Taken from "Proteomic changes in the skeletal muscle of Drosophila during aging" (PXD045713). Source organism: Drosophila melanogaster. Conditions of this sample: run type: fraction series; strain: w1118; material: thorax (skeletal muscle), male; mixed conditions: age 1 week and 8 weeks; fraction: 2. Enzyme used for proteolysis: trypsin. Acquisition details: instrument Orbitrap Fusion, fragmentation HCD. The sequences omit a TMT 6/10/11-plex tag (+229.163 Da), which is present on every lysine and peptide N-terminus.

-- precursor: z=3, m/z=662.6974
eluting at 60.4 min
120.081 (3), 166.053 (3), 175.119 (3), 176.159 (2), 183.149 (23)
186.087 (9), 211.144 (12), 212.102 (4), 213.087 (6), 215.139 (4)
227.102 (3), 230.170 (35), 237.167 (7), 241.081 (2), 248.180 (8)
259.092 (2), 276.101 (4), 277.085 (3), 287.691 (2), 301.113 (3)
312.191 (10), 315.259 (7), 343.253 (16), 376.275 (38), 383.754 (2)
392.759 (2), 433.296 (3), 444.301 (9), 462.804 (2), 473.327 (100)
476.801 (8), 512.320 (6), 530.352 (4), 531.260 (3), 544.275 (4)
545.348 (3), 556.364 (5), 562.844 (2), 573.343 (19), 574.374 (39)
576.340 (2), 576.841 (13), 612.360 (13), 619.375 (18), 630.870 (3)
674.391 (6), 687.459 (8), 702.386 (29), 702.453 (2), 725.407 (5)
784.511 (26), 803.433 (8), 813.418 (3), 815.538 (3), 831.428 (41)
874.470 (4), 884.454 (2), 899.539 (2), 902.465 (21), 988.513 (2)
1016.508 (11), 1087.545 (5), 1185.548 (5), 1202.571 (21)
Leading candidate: LTEEEANADPITPK
Confidence: 99%
Molecular formula: C81[13C]8H146N18[15N]2O30
Monoisotopic mass: 1985.0723 Da
Mass error: -1.0 ppm
Matched intensity: 82%
Backbone bonds with an ion: 13 of 13
Protein match: tRNA (guanine-N(7)-)-methyltransferase (Mettl1, O77263)
Protein positions: 217-230
Residues whose order the peaks leave open: none
Assigned peaks: y1 (376.275), y2 (473.327), y2++ (237.167), y3 (574.374), y3++ (287.691), y4 (687.459), y5 (784.511), y5++ (392.759), y6 (899.539), b1 (343.253), b2 (444.301), b3 (573.343), b4 (702.386), b5 (831.428), b6 (902.465), b7 (1016.508), b8 (1087.545), b9 (1202.571), y3-H2O (556.364), y5-H2O++ (383.754), b5-H2O (813.418), b6-H2O (884.454), b9-NH3 (1185.548), a1 (315.259), a3 (545.348), a4 (674.391), a5 (803.433), a6 (874.470), a7 (988.513), internal PI-CO (183.149), internal AN (186.087), internal PI (211.144), internal DP (213.087), internal IT (215.139), internal EE-H2O (241.081), internal EE (259.092), internal NAD (301.113), internal PIT (312.191), whole tag (230.170)